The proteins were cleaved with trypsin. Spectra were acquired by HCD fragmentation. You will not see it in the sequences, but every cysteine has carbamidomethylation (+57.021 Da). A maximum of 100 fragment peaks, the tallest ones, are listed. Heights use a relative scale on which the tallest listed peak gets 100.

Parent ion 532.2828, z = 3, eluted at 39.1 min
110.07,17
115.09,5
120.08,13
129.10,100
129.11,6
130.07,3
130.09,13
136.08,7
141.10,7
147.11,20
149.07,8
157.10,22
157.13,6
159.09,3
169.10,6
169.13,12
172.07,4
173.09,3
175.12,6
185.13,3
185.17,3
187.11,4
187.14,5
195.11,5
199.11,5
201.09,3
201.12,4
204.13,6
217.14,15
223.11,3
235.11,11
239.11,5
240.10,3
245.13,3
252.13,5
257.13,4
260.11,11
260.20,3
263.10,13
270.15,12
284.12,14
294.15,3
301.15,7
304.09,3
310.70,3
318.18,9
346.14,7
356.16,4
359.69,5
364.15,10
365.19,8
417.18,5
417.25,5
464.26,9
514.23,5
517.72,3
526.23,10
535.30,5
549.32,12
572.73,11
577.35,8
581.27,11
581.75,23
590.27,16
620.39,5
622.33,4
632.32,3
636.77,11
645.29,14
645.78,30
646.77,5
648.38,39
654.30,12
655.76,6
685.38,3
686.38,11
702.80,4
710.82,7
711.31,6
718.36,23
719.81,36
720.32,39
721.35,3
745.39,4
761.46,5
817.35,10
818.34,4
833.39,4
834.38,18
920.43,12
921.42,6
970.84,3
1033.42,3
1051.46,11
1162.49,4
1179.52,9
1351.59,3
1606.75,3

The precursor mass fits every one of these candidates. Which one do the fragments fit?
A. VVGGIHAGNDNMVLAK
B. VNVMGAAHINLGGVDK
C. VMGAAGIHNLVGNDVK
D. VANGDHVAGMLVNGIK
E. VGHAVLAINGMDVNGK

Choice E, VGHAVLAINGMDVNGK.

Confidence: secure, 99%
Peak labels: y1 (147.11); y2 (204.13); y3 (318.18); y4 (417.25); y8 (834.38); b2 (157.10); b3 (294.15); b4 (365.19); b5 (464.26); b6 (577.35); b7 (648.38); b8 (761.46); y1-NH3 (130.09); y2-NH3 (187.11); y3-NH3 (301.15); y6-H2O (645.29); y8-NH3 (817.35); a2 (129.10); a7 (620.39); int GMD (304.09); int MDV (346.14); H immonium (110.07)